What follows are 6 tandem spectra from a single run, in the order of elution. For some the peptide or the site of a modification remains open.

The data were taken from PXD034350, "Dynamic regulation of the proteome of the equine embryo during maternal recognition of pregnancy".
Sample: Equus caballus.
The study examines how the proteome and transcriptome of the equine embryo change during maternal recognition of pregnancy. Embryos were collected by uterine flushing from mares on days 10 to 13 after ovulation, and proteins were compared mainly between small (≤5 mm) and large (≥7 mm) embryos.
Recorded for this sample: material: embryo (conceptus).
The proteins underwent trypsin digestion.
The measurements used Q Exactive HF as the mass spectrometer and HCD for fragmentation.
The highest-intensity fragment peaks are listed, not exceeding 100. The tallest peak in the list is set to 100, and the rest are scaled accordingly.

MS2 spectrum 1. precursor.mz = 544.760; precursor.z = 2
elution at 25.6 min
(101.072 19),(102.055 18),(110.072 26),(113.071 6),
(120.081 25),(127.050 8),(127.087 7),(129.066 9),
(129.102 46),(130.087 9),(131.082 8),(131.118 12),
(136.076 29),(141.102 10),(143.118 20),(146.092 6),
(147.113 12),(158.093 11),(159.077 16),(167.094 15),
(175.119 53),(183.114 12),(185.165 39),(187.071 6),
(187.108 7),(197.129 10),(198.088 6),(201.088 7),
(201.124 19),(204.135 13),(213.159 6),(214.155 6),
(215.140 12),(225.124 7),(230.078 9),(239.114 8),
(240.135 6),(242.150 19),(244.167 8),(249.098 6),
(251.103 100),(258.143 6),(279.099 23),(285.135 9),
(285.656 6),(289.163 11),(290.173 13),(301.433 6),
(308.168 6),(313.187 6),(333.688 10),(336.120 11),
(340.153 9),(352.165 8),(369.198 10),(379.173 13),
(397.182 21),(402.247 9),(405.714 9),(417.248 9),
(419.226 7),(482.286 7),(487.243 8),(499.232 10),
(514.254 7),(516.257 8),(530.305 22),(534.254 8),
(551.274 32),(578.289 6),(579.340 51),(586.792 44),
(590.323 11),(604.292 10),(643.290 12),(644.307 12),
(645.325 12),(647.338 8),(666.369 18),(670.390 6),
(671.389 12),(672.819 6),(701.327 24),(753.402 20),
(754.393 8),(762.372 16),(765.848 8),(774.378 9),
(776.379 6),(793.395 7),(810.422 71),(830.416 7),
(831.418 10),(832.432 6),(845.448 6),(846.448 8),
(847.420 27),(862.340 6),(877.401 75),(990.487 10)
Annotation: 175.12 -> y1 +R | 369.20 -> y2 +H(cam) | 482.29 -> y3 +L | 579.34 -> y4 +P | 290.17 -> y4++ | 666.37 -> y5 +S | 333.69 -> y5++ | 753.40 -> y6 +S | 810.42 -> y7 +G | 405.71 -> y7++ | 487.24 -> y8++ +Y | 279.10 -> b2 +DY | 336.12 -> b3 +G | 158.09 -> y1-NH3 | 793.40 -> y7-NH3 | 251.10 -> a2 | 110.07 -> imm H | 136.08 -> imm Y
Call: DYGSSPLH(cam)R (probable)
Share of listed intensity explained: 32%; Bond coverage: 8 of 8; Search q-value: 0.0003

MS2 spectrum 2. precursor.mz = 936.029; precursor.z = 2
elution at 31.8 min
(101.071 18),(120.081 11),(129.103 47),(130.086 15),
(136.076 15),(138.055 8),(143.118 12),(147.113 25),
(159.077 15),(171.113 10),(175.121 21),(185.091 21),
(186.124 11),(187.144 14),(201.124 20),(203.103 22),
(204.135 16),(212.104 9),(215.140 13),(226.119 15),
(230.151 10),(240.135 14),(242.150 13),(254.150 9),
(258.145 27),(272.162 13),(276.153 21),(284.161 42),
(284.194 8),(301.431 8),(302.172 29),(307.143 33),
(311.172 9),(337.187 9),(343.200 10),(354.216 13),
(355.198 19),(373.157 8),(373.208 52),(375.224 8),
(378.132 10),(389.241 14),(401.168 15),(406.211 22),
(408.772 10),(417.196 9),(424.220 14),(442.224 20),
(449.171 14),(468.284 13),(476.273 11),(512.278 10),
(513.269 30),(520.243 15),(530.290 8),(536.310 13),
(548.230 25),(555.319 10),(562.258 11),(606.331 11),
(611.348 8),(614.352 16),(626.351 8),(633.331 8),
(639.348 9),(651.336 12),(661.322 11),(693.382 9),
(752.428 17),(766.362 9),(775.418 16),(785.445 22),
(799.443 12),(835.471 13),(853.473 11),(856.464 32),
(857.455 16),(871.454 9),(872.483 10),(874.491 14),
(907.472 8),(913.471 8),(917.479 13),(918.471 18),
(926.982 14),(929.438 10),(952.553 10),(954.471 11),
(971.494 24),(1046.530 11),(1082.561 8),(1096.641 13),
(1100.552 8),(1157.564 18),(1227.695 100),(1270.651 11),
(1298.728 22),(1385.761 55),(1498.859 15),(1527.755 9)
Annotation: 147.11 -> y1 +K | 276.15 -> y2 +E | 375.22 -> y3 +V | 476.27 -> y4 +T | 775.42 -> y6 +E(cam)L | 874.49 -> y7 +V | 1227.70 -> y10 +PQK | 614.35 -> y10++ | 1298.73 -> y11 +A | 1385.76 -> y12 +S | 693.38 -> y12++ | 1498.86 -> y13 +L | 785.45 -> y14++ +A | 203.10 -> b2 +TT | 302.17 -> b3 +V | 373.21 -> b4 +A | 1096.64 -> b11 | 129.10 -> y1-H2O | 130.09 -> y1-NH3 | 258.15 -> y2-H2O | 857.46 -> y7-NH3 | 185.09 -> b2-H2O | 284.16 -> b3-H2O | 355.20 -> b4-H2O | 468.28 -> b5-H2O | 555.32 -> b6-H2O | 626.35 -> b7-H2O | 633.33 -> b12-NH3++ | 143.12 -> int(VA-CO) | 159.08 -> int(SA) | 171.11 -> int(VA) | 187.14 -> int(LT-CO) | 201.12 -> int(TV) | 215.14 -> int(LT) | 226.12 -> int(PQ) | 254.15 -> int(TVA-H2O) | 272.16 -> int(TVA) | 284.19 -> int(VAL) | 343.20 -> int(ALSA) | 354.22 -> int(PQK) | 639.35 -> int(PQKVE(cam)) | 752.43 -> int(PQKVE(cam)L) | 101.07 -> imm Q
Call: TTVALSAPQKVE(cam)LTVEK (likely)

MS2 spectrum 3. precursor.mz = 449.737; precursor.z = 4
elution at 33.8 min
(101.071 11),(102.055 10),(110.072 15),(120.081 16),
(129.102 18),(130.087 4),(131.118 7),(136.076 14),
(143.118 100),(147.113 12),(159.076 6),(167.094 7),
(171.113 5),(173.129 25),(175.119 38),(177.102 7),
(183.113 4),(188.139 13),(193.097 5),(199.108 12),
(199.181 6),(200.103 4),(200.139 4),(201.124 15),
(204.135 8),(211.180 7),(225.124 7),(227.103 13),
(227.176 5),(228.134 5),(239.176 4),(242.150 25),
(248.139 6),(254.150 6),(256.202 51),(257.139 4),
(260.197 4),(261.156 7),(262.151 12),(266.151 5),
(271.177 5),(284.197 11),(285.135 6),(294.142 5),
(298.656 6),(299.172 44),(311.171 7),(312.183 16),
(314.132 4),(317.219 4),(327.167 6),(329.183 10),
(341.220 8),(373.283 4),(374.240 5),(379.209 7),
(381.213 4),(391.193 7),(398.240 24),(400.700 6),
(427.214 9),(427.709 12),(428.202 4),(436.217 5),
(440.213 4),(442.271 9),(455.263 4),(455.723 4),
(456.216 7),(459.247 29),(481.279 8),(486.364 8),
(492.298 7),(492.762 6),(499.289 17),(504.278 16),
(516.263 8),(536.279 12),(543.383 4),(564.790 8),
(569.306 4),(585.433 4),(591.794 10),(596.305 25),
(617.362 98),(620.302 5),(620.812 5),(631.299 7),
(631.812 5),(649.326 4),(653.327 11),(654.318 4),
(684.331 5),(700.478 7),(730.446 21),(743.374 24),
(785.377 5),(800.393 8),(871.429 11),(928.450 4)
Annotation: 175.12 -> y1 +R | 459.25 -> y3 +FH | 596.31 -> y4 +H | 298.66 -> y4++ | 743.37 -> y5 +F | 871.43 -> y6 +Q | 436.22 -> y6++ | 492.76 -> y7++ +L | 536.28 -> y8++ +S | 649.33 -> y10++ +PE | 171.11 -> b1 +(cam)-I | 299.17 -> b2 +Q | 398.24 -> b3 +V | 499.29 -> b4 +T | 427.71 -> y6-NH3++ | 591.79 -> y9-H2O++ | 381.21 -> b3-NH3 | 481.28 -> b4-H2O | 143.12 -> a1 | 271.18 -> a2 | 311.17 -> int(QVT-H2O) | 314.13 -> int(PES) | 329.18 -> int(QVT) | 101.07 -> imm Q | 102.06 -> imm E | 110.07 -> imm H | 120.08 -> imm F
Call: (cam)-IQVTPESLQFHFHR (likely)

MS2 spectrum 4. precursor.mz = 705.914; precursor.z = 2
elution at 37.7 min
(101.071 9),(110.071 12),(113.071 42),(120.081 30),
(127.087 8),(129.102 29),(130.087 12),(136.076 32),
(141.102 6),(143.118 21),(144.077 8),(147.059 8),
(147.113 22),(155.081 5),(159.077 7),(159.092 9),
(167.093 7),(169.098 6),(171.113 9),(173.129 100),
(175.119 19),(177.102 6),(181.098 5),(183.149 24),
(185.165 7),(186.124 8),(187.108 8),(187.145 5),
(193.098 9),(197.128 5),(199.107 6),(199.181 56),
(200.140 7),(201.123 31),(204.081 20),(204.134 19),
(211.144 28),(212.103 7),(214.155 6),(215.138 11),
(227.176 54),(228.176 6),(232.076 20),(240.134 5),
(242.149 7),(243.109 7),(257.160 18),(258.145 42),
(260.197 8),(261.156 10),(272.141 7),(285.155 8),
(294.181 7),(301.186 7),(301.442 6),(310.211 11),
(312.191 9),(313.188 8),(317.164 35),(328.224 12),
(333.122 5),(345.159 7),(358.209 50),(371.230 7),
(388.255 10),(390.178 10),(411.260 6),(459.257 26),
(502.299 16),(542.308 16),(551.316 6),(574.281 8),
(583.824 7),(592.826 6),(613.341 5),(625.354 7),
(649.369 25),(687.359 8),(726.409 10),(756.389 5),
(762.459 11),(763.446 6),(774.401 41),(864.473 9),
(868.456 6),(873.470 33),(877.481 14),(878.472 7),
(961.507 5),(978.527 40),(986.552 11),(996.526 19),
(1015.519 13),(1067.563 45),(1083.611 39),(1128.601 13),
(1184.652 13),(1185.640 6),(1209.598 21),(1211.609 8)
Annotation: nothing assigned
Call: not identified

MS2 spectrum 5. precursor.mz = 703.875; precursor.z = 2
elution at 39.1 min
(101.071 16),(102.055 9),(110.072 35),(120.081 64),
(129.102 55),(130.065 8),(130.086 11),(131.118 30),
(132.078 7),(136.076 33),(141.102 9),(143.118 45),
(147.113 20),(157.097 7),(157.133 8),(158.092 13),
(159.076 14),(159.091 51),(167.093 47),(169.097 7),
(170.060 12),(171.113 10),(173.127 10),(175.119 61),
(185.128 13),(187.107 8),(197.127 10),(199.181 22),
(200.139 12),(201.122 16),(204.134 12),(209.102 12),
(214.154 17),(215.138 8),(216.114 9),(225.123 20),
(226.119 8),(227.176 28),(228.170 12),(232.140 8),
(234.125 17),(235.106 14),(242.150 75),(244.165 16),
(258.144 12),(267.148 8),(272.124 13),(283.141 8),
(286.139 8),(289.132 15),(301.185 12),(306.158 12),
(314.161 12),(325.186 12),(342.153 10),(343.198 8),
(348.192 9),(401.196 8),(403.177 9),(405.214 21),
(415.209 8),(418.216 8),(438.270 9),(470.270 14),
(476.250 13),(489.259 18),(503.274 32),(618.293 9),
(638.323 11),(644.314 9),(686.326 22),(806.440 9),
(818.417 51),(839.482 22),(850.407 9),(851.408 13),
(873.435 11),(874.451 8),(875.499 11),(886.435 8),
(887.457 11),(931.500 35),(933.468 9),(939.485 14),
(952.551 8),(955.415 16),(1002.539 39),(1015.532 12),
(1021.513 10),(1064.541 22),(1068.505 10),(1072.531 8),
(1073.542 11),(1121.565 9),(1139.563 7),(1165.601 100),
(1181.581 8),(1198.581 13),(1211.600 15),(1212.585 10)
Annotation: nothing assigned
Call: no peptide assigned

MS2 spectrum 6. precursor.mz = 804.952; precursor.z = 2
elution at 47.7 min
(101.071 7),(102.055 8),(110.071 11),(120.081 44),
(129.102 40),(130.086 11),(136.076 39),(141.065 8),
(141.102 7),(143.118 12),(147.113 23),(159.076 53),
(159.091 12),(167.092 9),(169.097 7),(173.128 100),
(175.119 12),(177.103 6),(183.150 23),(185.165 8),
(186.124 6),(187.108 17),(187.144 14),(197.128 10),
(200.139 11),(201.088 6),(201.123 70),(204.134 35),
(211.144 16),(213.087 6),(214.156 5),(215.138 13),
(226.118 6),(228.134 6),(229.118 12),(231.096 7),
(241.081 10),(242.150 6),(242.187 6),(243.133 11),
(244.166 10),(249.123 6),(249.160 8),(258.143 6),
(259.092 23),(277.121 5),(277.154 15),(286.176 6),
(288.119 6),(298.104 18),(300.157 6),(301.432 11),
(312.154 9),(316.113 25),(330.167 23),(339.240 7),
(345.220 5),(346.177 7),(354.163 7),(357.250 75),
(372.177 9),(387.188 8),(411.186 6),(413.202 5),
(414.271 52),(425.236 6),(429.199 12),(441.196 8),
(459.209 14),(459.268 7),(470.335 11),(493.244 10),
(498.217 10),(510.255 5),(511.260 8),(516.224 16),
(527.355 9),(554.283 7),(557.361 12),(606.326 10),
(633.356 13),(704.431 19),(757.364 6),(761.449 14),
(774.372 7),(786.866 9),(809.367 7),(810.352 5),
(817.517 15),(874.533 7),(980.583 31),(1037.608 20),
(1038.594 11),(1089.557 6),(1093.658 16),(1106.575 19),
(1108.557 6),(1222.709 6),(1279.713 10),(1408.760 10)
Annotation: 147.11 -> y1 +K | 357.25 -> y3 +PI | 470.34 -> y4 +L | 557.36 -> y5 +S | 704.43 -> y6 +F | 817.52 -> y7 +L | 980.58 -> y8 +Y | 1093.66 -> y9 +I | 1279.71 -> y10 +E(cam) | 1408.76 -> y11 +E | 201.12 -> b2 +SL | 330.17 -> b3 +E | 516.22 -> b4 +E(cam) | 129.10 -> y1-H2O | 130.09 -> y1-NH3 | 242.19 -> y2-H2O | 339.24 -> y3-H2O | 312.15 -> b3-H2O | 498.22 -> b4-H2O | 774.37 -> b6-H2O | 173.13 -> a2 | 411.19 -> int(LEE(cam)-H2O) | 429.20 -> int(LEE(cam)) | 102.06 -> imm E | 120.08 -> imm F | 136.08 -> imm Y
Call: SLEE(cam)IYLFSLPIK (likely) / SLE(cam)EIYLFSLPIK (unlikely)
Same sequence; the site is what is uncertain.